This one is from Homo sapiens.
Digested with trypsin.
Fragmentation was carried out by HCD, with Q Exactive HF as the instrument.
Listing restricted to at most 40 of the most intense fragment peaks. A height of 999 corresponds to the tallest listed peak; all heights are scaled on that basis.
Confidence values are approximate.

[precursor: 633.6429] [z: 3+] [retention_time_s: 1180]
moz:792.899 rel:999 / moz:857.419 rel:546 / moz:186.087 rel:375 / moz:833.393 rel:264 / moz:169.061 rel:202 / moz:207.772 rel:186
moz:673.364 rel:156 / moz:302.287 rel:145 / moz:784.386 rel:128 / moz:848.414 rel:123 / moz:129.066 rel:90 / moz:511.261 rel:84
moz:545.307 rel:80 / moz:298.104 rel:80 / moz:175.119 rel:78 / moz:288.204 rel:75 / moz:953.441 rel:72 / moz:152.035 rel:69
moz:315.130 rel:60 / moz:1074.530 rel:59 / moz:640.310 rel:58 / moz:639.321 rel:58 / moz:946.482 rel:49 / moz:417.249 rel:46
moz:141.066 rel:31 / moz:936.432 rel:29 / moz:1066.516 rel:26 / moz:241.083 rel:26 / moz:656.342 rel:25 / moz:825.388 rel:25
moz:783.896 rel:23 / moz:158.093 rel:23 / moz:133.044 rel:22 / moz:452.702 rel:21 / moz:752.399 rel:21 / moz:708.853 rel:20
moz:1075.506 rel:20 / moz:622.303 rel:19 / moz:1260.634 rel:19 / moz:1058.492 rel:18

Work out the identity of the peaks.
y1+ +R at 175.119; y2+ +L at 288.204; y3+ +E at 417.249; y4+ +Q at 545.307; y5+ +Q at 673.364; y6+ +C[Carbamidomethyl] at 833.393; y7+ +L at 946.482; y8+ +Q at 1074.530; y11++ +RAD at 708.853; y13++ +PA at 792.899; y14++ +E at 857.419; b2+ +GQ at 186.087; b3+ +E at 315.130; b6+ +PAR at 639.321; b8+ +AD at 825.388; b9+ +Q at 953.441; b10+ +L at 1066.516; y5-NH3+ at 656.342; y13-H2O++ at 783.896; y13-NH3++ at 784.386; y14-H2O++ at 848.414; b2-NH3+ at 169.061; b3-NH3+ at 298.104; b6-NH3+ at 622.303; b9-NH3+ at 936.432; a2+ at 158.093; internal PARAD at 511.261; C(cam) immonium at 133.044

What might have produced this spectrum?
GQEPARADQLC[Carbamidomethyl]QQELR
Certainty: 99%
Other candidates: -

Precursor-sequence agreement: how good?
Since the calculated m/z is 633.6428, the error works out to +0.2 ppm.

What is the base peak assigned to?
For m/z 792.899, the assignment is y13++: the last 13 residues (PARADQLCQQELR), charge 2+.

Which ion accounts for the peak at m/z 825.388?
m/z 825.388 is b8+: the first 8 residues (GQEPARAD), charge 1+.